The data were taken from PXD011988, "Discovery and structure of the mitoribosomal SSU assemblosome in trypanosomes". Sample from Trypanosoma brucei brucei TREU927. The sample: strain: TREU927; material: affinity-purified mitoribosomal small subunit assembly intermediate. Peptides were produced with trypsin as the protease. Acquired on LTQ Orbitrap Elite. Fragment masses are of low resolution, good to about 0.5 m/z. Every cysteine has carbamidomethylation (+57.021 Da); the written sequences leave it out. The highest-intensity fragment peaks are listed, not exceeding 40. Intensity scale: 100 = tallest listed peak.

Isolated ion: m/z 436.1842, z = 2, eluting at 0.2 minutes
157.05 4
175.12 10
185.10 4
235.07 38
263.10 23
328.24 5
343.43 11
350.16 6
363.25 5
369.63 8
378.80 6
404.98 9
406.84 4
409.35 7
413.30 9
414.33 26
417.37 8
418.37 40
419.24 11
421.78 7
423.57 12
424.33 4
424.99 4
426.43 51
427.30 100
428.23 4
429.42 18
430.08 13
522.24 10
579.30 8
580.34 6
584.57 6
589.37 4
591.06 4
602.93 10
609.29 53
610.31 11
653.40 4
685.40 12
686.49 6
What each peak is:
m/z 522.24: y4
m/z 609.29: y5
m/z 378.80: y6++
m/z 263.10: b2
m/z 350.16: b3
m/z 235.07: a2
m/z 427.30: precursor-H2O++
m/z 610.31: y5 M+1
Best match: DFSSQCK
Match probability: 90%
Formula: C35H54N10O14S
Precursor mass error: -0.4 ppm
Backbone bonds with an ion: 3 of 6
Taxon: Trypanosoma brucei
Observed mass: 870.354 Da
Order taken from the database: S4-K7